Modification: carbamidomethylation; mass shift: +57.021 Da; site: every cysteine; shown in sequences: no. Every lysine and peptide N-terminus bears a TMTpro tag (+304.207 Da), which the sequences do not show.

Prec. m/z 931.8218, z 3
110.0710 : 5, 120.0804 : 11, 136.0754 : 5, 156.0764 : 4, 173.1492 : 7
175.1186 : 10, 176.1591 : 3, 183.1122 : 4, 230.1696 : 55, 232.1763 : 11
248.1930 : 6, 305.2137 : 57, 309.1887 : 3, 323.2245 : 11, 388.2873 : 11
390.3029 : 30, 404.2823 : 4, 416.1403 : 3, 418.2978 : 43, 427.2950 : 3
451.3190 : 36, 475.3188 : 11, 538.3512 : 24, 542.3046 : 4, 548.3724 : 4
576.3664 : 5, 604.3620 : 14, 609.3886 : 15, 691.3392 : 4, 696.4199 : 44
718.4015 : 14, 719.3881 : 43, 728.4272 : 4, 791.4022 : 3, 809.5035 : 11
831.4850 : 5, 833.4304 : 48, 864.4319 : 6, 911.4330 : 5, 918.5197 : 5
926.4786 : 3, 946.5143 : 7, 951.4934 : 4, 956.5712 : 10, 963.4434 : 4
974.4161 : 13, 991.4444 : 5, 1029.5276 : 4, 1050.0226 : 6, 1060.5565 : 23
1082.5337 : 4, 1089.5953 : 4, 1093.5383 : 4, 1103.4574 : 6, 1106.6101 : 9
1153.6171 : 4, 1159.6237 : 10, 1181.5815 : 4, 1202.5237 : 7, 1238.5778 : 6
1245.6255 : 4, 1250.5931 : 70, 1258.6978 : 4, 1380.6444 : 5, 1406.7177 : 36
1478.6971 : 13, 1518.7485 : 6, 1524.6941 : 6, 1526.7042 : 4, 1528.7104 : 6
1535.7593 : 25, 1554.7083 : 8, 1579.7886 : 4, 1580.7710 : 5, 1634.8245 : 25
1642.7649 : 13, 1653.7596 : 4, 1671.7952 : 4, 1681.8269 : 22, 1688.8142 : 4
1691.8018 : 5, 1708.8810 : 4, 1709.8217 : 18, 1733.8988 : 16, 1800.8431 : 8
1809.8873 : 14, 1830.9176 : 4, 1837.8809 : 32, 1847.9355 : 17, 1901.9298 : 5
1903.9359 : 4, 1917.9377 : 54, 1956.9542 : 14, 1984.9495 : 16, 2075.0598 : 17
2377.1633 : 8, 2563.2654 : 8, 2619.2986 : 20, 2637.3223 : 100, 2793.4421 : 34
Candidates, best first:
- LGEDNINVVEGNEQFISASK with a sodium ion in place of a proton (+21.982 Da); the site is not settled [90%]
From protein: Serine protease 1 (PRSS1, P00760); Location: 73-92; Protein's organism: Bos taurus
Fragment assignments: 120.0804 = imm F; 305.2137 = intact tag; 390.3029 = a1; 416.1403 = internal GEDN; 418.2978 = b1; 451.3190 = y1; 475.3188 = b2; 538.3512 = y2; 576.3664 = a3; 604.3620 = b3; 609.3886 = y3; 696.4199 = y4; 719.3881 = b4; 809.5035 = y5; 833.4304 = b5; 918.5197 = a6; 946.5143 = b6; 956.5712 = y6; 1029.5276 = y16-NH3(2+); 1060.5565 = b7; 1159.6237 = b8; 1258.6978 = b9; 1535.7593 = y11; 1580.7710 = b12; 1634.8245 = y12; 1681.8269 = a13; 1691.8018 = b13-H2O; 1709.8217 = b13; 1733.8988 = y13; 1809.8873 = a14; 1830.9176 = y14-NH3; 1837.8809 = b14; 1847.9355 = y14; 1956.9542 = a15; 1984.9495 = b15; 2075.0598 = y16; 2793.4421 = parent

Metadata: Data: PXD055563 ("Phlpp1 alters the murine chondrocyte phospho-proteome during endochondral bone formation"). Sample species: Mus musculus. Conditions of this sample: material: chondrocytes; extract: total protein (unenriched); fraction: 09. The protease here was trypsin. Measurements were performed with Orbitrap Fusion Lumos as the instrument.